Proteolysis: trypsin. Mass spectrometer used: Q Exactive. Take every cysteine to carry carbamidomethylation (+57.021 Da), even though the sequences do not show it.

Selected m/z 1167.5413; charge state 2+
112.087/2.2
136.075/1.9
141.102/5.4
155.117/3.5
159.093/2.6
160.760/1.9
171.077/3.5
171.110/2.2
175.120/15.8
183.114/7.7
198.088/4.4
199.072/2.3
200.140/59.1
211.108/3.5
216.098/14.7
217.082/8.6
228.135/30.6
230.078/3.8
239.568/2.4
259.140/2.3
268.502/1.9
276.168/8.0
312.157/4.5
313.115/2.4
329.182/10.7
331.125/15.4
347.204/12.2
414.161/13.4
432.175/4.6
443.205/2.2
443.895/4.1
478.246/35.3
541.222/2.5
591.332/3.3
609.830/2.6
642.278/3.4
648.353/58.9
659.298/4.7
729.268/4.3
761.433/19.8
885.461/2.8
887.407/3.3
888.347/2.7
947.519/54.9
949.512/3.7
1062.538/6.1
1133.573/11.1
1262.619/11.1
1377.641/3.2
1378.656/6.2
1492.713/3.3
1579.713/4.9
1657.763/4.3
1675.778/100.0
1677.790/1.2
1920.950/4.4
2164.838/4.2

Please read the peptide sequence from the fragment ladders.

The precursor appears at m/z 1167.5413 with charge 2+; its neutral mass is 2333.068 Da.

For the y series, read from the C-terminus and start from water plus a proton (19.018):
y1 175.120: +156.102 = R
y2 276.168: +101.048 = T
y3 347.204: +71.036 = A
y4 478.246: +131.042 = M
y5 591.332: +113.086 = L/I
y6 648.353: +57.021 = G
y7 761.433: +113.080 = L/I
y8 947.519: +186.086 = W
y9 1062.538: +115.019 = D
y10 1133.573: +71.035 = A
y11 1262.619: +129.046 = E
y12 1377.641: +115.022 = D
y? 1675.778: +298.137 = a gap, left open
Last y ion to MH+: 658.30 = a gap, left open

b-ion ladder, read starting at the N-terminus, from a single proton (1.007):
b2 228.135: +227.128 = perhaps A + R, or L/I + N, or Q + V (order unknown)
b3 329.182: +101.047 = T
b? 659.298: +330.116 = a gap, left open

Result: {227.128}T{330.116}{298.137}DEADWLGLMATR, incomplete where a mass is shown. Leu and Ile weigh the same, so both are written L.

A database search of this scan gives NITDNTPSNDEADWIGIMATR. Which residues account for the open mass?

- NI: calculated 227.127, observed 227.128
- DNT: calculated 330.118, observed 330.116
- PSN: calculated 298.128, observed 298.137
Peptide mass: 2333.059 Da (calculated).

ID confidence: 99%
What each peak is: 175.120 = y1 | 276.168 = y2 | 347.204 = y3 | 478.246 = y4 | 591.332 = y5 | 648.353 = y6 | 761.433 = y7 | 947.519 = y8 | 1062.538 = y9 | 1133.573 = y10 | 1262.619 = y11 | 1377.641 = y12 | 1675.778 = y15 | 228.135 = b2 | 329.182 = b3 | 659.298 = b6 | 259.140 = y2-NH3 | 1657.763 = y15-H2O | 211.108 = b2-NH3 | 312.157 = b3-NH3 | 541.222 = b5-NH3 | 642.278 = b6-NH3 | 200.140 = a2 | 198.088 = int. NT-H2O | 199.072 = int. TD-H2O | 216.098 = int. NT | 217.082 = int. TD | 230.078 = int. DN | 313.115 = int. TDN-H2O | 331.125 = int. TDN | 414.161 = int. PSND | 432.175 = int. TDNT | 112.087 = imm. R-NH3 | 159.093 = imm. W